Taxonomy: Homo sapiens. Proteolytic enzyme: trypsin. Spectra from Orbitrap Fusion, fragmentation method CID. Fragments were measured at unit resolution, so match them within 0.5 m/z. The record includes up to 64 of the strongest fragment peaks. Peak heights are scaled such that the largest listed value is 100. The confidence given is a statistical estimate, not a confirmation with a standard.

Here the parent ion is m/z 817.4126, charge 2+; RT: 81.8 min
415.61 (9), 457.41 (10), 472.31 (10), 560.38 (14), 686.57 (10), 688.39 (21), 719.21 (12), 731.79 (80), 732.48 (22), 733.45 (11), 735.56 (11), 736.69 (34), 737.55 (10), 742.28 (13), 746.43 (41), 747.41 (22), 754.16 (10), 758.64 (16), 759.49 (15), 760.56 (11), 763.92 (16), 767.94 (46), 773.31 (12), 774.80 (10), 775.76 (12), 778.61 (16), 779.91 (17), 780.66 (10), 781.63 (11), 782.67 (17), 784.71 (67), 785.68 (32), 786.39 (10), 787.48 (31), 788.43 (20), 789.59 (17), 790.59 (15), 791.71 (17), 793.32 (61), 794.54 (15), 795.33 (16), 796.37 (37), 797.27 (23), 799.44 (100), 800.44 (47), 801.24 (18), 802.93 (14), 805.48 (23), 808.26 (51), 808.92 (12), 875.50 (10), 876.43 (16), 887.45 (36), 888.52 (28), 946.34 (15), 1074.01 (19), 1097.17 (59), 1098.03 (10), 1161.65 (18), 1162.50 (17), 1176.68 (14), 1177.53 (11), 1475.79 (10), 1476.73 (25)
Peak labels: none
Interpretation: not identified
Precursor neutral mass: 1632.811 Da